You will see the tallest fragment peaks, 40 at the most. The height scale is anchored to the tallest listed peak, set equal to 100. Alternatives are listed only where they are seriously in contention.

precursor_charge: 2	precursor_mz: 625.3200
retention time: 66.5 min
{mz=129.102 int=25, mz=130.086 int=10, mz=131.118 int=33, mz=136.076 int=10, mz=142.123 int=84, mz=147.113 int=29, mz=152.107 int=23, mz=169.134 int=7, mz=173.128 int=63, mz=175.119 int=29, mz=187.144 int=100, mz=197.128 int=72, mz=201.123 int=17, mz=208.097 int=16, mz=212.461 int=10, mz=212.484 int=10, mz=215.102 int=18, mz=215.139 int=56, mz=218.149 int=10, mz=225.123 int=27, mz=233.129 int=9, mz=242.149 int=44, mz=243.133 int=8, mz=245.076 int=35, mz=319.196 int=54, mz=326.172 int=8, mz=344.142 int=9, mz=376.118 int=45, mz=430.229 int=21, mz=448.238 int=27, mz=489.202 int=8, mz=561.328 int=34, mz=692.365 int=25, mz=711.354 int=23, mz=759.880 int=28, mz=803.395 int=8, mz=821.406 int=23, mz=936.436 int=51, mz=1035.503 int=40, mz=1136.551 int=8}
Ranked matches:
1. ITVDEMLETAK (near certain)
Modifications: none
Chemical formula: C53H92N12O20S
Theoretical neutral mass: 1248.6272 Da
Precursor mass error: -1.4 ppm
Backbone bonds with an ion: 10 of 10
Source protein: Lactate dehydrogenase (SAMN04488557_2639, A0A1I7NLZ1)
Order not shown by the fragments: none
Fragment ions: y1 (147.113) | y2 (218.149) | y3 (319.196) | y4 (448.238) | y5 (561.328) | y6 (692.365) | y7 (821.406) | y8 (936.436) | y9 (1035.503) | y10 (1136.551) | b2 (215.139) | y1-H2O (129.102) | y1-NH3 (130.086) | y2-NH3 (201.123) | y4-H2O (430.229) | y7-H2O (803.395) | b2-H2O (197.128) | a2 (187.144) | internal VD (215.102) | internal LE-H2O (225.123) | internal LE (243.133) | internal DE (245.076) | internal VDE (344.142) | internal DEM (376.118) | internal DEML (489.202)

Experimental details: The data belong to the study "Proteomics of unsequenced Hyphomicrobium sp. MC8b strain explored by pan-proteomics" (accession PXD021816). The sample comes from Hyphomicrobium sp. MC8b. Sample details: strain: MC8b; material: cells; medium: mineral minimal medium; time: exponential phase; genome: PRJEB40967. The proteins underwent trypsin digestion. Data were collected on Q Exactive HF.